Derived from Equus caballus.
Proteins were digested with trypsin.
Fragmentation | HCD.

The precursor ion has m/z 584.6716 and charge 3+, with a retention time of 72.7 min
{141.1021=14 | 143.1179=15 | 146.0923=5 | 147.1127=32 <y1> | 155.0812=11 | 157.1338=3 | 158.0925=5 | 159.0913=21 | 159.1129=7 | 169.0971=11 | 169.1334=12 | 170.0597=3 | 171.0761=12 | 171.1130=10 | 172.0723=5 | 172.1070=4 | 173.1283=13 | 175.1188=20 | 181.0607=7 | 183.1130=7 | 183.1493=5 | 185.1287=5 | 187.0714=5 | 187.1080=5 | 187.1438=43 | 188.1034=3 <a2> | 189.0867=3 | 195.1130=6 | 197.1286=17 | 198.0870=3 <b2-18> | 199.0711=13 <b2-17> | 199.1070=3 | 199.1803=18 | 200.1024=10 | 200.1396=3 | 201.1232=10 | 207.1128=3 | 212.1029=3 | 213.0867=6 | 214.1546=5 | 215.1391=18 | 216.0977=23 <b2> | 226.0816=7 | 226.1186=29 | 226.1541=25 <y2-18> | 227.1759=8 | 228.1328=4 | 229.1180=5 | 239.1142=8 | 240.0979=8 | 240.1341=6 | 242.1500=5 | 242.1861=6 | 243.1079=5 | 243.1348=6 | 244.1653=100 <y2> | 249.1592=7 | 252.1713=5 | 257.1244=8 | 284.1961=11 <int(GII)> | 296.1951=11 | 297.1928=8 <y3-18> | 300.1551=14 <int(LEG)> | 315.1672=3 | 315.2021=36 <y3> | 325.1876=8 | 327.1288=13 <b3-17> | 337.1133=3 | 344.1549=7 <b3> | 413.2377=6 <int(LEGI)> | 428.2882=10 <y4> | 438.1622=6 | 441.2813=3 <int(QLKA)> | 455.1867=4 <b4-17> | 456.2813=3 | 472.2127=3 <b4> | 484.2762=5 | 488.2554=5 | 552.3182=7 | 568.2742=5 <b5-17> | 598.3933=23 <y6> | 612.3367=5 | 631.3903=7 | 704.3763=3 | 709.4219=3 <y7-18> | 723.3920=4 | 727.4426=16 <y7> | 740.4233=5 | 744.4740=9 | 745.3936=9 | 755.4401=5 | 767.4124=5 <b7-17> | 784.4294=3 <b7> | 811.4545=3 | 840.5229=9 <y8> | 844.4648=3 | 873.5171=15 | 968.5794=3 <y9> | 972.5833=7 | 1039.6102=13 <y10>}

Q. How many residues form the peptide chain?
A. It contains 16 residues.

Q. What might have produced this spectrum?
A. TNQQLKAQLEGIIAPK (0.99)

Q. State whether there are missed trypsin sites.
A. Number missed: 1, directly after K6.

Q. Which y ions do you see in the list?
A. y1, y2, y3, y4, y6, y7, y8, y9 and y10.